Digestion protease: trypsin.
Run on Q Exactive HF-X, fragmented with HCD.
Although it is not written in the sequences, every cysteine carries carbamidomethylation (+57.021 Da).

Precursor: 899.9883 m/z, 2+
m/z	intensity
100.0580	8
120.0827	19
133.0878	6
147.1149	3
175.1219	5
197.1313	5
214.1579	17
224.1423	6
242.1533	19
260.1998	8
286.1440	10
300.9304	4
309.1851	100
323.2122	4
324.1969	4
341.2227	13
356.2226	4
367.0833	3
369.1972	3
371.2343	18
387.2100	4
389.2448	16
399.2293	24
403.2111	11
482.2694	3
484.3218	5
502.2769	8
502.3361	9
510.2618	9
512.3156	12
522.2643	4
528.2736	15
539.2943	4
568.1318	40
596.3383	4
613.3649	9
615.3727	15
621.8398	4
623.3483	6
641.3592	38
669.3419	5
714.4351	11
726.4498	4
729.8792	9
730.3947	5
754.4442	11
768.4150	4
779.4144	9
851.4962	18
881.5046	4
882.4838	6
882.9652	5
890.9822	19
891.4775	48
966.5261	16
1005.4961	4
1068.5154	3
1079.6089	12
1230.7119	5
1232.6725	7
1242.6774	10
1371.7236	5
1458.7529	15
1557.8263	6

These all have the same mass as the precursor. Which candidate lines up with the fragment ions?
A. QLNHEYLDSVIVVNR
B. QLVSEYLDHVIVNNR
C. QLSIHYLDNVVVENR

B
Matched b and y ions: 4 for A, 16 for B and 4 for C.

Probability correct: 0.99
Explained peaks: precursor-NH3++ 891.4775, b2+ 242.1533, precursor-H2O++ 890.9822, y7+ 851.4962, a2+ 214.1579, y8+ 966.5261, y12+ 1458.7529, b3+ 341.2227, y9+ 1079.6089, y6+ 714.4351, y3+ 403.2111, y10+ 1242.6774, y13++ 779.4144, y12++ 729.8792, y4+ 502.2769, y13+ 1557.8263, b2-H2O+ 224.1423, y1+ 175.1219, y11+ 1371.7236, b3-NH3+ 324.1969, b5-H2O+ 539.2943, y10++ 621.8398, b3-H2O+ 323.2122, b9-NH3+ 1068.5154